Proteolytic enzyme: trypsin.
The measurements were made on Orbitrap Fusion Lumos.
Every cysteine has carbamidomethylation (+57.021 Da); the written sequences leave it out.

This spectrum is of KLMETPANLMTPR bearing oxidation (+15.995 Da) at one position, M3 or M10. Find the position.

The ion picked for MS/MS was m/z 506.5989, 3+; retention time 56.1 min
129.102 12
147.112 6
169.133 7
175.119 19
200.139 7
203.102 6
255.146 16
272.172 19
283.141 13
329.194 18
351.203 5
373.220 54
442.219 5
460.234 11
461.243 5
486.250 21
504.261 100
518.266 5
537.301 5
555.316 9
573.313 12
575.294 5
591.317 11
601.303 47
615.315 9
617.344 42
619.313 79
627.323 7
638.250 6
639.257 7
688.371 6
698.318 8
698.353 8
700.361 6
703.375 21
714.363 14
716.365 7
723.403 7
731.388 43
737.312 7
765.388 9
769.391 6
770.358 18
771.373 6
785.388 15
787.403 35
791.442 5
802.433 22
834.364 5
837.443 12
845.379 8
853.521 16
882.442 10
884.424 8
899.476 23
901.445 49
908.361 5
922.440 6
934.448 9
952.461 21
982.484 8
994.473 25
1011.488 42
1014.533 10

Modification at M3 explains y4 at 504.261, b5 at 619.313 and b8 at 901.445; modification at M10 does not. Modified at M3: KLM[Oxidation]ETPANLMTPR.

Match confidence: 0.99
Assigned peaks:
175.119 y1
272.172 y2
373.220 y3
504.261 y4
617.344 y5
731.388 y6
899.476 y8
518.266 b4
619.313 b5
716.365 b6
787.403 b7
901.445 b8
1014.533 b9
255.146 y2-NH3
486.250 y4-H2O
714.363 y6-NH3
555.316 b5-CH4SO
601.303 b5-H2O
698.353 b6-H2O
723.403 b7-CH4SO
769.391 b7-H2O
837.443 b8-CH4SO
884.424 b8-NH3
442.219 b8-H2O++
591.317 a5
688.371 a6
283.141 int PAN